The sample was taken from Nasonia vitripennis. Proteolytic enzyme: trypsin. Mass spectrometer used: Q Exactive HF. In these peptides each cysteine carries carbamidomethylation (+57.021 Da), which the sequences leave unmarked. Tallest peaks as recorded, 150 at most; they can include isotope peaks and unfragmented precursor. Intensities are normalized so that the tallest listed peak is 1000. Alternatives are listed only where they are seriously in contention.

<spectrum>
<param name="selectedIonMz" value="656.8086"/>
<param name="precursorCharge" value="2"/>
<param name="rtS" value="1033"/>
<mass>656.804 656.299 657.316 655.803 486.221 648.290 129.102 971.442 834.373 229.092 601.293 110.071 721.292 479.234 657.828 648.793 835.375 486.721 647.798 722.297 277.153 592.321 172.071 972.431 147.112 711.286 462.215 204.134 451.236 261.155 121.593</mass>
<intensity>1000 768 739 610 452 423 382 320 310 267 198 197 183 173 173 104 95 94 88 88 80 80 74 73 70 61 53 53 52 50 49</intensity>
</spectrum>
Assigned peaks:
  147.112 y(1)
  204.134 y(2)
  261.155 y(3)
  721.292 y(7)
  834.373 y(8)
  971.442 y(9)
  486.221 y(9)²⁺
  172.071 b(2)
  229.092 b(3)
  479.234 b(5)
  592.321 b(6)
  129.102 y(1)-H2O
  462.215 b(5)-NH3
  647.798 precursor-H2O²⁺
  648.290 precursor-NH3²⁺
  656.804 precursor²⁺
  110.071 immonium H
  486.721 y(9)²⁺ isotope
  648.793 precursor-NH3²⁺ isotope
  722.297 y(7) isotope
  835.375 y(8) isotope
Peptide: NGGIHLENGCGGK
Confidence: 0.99
Modifications: only the fixed ones
Chemical formula: C52H85N19O19S
Calculated mass: 1311.5990 Da
Error: +2.8 ppm
Bond coverage: 8 of 12
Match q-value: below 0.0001
Protein: Ubiquitin-like domain-containing protein (A0A7M7T9E3)
Residues: 255-267